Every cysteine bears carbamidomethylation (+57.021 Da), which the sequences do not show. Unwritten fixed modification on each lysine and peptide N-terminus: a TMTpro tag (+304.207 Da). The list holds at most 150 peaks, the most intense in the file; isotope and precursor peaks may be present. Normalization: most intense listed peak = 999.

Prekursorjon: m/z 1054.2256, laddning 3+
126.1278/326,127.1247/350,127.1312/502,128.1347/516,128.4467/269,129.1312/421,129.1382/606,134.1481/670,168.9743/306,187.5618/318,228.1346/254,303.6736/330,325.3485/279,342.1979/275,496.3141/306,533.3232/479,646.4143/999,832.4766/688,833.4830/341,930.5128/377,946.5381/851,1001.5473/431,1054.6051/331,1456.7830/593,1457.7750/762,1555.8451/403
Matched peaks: b_3+ (646.41), b_5+ (946.54), y_15+ iso1 (1457.78), b_4+ (832.48), reporter (134.15), reporter (129.14), y_15+ (1456.78), reporter (128.13), reporter (127.13), b_2+ (533.32), y_10+ (1001.55), reporter (129.13), y_16+ (1555.85), y_9+ (930.51), reporter (127.12), b_4+ iso1 (833.48), reporter (126.13), int NL (228.13)
ID: LDLWNLNSDTEVPTASVAIEGASALNR
Chance of being right: 0.90
Next best: n/a
PTMs: only the fixed ones; Molecular formula: C131[13C]7H223N35[15N]2O47; Calculated mass: 3159.6373 Da; Protein match: Cytoplasmic dynein 1 intermediate chain 1 (Dync1i1, O88485); Protein positions: 540-566; Protein's organism: Mus musculus; Residues the ladder does not order: L1-D2, L6-E11, P13-V17, I19-R27

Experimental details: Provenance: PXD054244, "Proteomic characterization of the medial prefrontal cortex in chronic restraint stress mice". organism=Mus musculus. Chronic restraint stress was used to model depression in mice, and proteins of the medial prefrontal cortex were compared between stressed and control mice by TMT-labelled quantitative proteomics. Differential proteins were analysed for functional enrichment, pointing to synaptic function, autophagy and Wnt2b/beta-catenin signalling. Conditions of this sample: material: medial prefrontal cortex. Digestion: trypsin. Instrument for these spectra: Orbitrap Fusion Lumos.